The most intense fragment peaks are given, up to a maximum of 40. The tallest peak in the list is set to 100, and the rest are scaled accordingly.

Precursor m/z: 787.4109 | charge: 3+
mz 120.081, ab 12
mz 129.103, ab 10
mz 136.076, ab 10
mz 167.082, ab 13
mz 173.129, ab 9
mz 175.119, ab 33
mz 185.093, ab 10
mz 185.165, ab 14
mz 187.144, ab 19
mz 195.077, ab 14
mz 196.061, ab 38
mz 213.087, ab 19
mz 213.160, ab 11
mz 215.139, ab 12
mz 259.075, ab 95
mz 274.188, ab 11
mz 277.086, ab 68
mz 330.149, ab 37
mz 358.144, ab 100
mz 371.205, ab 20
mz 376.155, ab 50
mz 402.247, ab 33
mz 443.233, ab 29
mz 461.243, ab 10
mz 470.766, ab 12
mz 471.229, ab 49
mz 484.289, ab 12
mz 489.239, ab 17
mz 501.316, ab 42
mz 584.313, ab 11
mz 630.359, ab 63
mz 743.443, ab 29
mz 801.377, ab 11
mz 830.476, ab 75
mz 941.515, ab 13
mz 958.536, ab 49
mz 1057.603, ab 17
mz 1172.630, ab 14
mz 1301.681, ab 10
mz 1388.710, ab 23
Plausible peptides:
1. EM[Oxidation]VILAGK[GG]SEDVQSIEVQVR, secure
Modifications: oxidation on M2 and a diglycine remnant of ubiquitin on K8
Precursor error: +2.3 ppm
Intensity explained: 80%
Bonds covered: 15 of 19
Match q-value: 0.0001
Species: Homo sapiens
Peak annotations: y1 at 175.119, VI-CO internal at 185.165, b2-CH4SO at 213.087, VI internal at 213.160, b2-H2O at 259.075, y2 at 274.188, b2 at 277.086, b3-H2O at 358.144, AGK[GG] internal at 371.205, b3 at 376.155, y3 at 402.247, a4 at 461.243, y8-H2O++ at 470.766, b4-H2O at 471.229, y4-NH3 at 484.289, b4 at 489.239, y4 at 501.316, b5-H2O at 584.313, y5 at 630.359, y6 at 743.443, y7 at 830.476, y8-NH3 at 941.515, y8 at 958.536, y9 at 1057.603, y10 at 1172.630, y11 at 1301.681, y12 at 1388.710

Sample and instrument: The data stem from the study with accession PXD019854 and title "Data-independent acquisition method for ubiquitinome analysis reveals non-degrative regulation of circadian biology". Material from Homo sapiens was analysed. Experimental condition: strain: U2OS; material: cells; treatment: MG132 (proteasome inhibitor); dose: 10 µM; time: 4 h; medium: DMEM with 10% fetal bovine serum; extract: diGly (K-ε-GG) antibody enrichment; fraction: pool P1. The proteins were cleaved with trypsin. Precursors were fragmented using HCD; instrument: Q Exactive.